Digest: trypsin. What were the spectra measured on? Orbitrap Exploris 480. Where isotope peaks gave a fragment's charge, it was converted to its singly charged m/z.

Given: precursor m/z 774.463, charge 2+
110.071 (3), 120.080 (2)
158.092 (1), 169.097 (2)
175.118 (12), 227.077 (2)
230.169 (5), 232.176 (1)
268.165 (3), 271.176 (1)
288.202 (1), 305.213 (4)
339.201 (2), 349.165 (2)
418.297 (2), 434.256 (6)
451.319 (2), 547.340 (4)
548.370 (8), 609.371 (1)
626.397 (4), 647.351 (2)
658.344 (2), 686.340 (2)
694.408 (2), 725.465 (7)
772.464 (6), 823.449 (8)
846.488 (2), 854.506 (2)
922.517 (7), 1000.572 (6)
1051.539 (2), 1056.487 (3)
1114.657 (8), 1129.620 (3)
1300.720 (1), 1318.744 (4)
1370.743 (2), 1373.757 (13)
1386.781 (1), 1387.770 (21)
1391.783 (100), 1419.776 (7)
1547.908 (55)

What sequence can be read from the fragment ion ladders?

For precursor m/z 774.463 and charge 2+: neutral mass 1546.911 Da.

y ions: C-terminus first, starting mass water plus a proton (19.018):
y1 175.118: +156.100 = R
y2 288.202: +113.084 = L/I
y(n) 626.397: +338.195 = a gap, not read here
y(n) 725.465: +99.068 = V
y(n) 854.506: +129.041 = E
y(n) 1114.657: +260.151 = tentatively F + L/I, order unknown
MH+ minus the last y ion: 433.26 = E with the terminal +304.21

b series, N-terminal end first, starting from the mass of a proton (1.007):
b1 434.256: +433.249 = E with the terminal +304.21
b2 547.340: +113.084 = L/I
b3 694.408: +147.068 = F
b4 823.449: +129.041 = E
b5 922.517: +99.068 = V

These singly charged ions give only part of the sequence: (+304.21)-ELFEV[338.195]LR. L = Leu or Ile.

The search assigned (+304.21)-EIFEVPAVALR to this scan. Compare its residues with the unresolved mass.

338.195 = PAVA (calculated 338.195)
Its calculated mass is 1546.904 Da, and the precursor gives 1546.911.

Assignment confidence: 0.99
Assigned peaks: 175.12: y1, 288.20: y2, 626.40: y6, 725.47: y7, 854.51: y8, 1114.66: y10, 434.26: b1, 547.34: b2, 694.41: b3, 823.45: b4, 922.52: b5, 158.09: y1-NH3, 271.18: y2-NH3, 609.37: y6-NH3, 1547.91: p, 120.08: imm F, 305.21: cleaved tag